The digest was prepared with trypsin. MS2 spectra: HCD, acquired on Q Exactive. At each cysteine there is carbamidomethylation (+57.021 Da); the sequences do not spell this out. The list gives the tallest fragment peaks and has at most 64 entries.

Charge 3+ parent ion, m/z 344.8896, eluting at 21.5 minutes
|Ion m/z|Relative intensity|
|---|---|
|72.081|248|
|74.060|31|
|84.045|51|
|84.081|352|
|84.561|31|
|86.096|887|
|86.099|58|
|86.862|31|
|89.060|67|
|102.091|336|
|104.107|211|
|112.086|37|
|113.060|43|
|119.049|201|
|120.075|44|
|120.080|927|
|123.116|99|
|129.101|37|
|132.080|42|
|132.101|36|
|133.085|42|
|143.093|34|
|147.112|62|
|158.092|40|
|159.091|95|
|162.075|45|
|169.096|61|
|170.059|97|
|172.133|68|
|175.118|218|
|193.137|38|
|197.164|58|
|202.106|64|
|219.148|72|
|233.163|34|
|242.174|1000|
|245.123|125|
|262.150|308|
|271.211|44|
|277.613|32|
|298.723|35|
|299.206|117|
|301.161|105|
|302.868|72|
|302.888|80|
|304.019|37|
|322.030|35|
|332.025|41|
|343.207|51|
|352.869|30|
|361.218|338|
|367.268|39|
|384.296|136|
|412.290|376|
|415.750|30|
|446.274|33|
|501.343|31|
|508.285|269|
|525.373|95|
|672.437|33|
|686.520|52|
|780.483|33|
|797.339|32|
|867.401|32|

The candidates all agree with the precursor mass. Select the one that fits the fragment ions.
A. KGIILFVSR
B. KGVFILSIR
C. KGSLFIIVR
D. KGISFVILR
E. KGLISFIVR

A (KGIILFVSR).

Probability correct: 0.99
Peak labels: 72.081 -> immonium V, 84.081 -> immonium K-NH3, 84.561 -> b2-H2O++, 86.096 -> immonium L/I, 112.086 -> immonium R-NH3, 120.080 -> immonium F, 158.092 -> y1-NH3, 169.096 -> b2-NH3, 175.118 -> y1, 245.123 -> y2-NH3, 262.150 -> y2, 271.211 -> a3, 299.206 -> b3, 343.207 -> y3-H2O, 361.218 -> y3, 384.296 -> a4, 412.290 -> b4, 508.285 -> y4, 525.373 -> b5, 672.437 -> b6